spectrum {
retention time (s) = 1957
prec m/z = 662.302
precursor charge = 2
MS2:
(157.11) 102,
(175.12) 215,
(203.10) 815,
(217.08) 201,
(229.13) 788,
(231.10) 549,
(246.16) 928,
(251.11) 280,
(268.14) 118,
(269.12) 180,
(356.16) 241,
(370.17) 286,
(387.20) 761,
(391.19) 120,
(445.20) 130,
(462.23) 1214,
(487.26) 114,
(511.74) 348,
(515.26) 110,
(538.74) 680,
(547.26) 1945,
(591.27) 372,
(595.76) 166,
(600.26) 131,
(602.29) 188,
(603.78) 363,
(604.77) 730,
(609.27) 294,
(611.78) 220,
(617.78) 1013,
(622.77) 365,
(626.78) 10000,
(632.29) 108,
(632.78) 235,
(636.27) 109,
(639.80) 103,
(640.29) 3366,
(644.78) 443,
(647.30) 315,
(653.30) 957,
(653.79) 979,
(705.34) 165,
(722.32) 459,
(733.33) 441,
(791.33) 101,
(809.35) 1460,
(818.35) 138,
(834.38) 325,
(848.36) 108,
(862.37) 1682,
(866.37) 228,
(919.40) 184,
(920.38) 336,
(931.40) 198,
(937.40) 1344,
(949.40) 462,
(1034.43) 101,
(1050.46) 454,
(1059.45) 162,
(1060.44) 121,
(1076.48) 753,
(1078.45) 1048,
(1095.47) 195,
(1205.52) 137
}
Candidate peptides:
1. TERQSMESERA (99%)
PTMs: none; Monoisotopic mass: 1322.5885 Da; Cleavages seen: 10 of 10; Order taken from the database: none
Peak identities: 246.16 = y2+, 462.23 = y4+, 591.27 = y5+, 722.32 = y6+, 809.35 = y7+, 937.40 = y8+, 547.26 = y9++, 611.78 = y10++, 231.10 = b2+, 387.20 = b3+, 515.26 = b4+, 602.29 = b5+, 733.33 = b6+, 862.37 = b7+, 949.40 = b8+, 1078.45 = b9+, 617.78 = b10++, 229.13 = y2-NH3+, 445.20 = y4-NH3+, 791.33 = y7-H2O+, 919.40 = y8-H2O+, 920.38 = y8-NH3+, 1076.48 = y9-NH3+, 538.74 = y9-NH3++, 1205.52 = y10-NH3+, 370.17 = b3-NH3+, 931.40 = b8-H2O+, 1060.44 = b9-H2O+, 609.27 = b10-NH3++, 203.10 = a2+, 487.26 = a4+, 705.34 = a6+, 834.38 = a7+, 1050.46 = a9+, 653.30 = prec-H2O++, 653.79 = prec-NH3++, 217.08 = internal-ES

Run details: Digestion protease: Asp-N. Mass spectrometer: Orbitrap Exploris 480. Fragmentation method: HCD.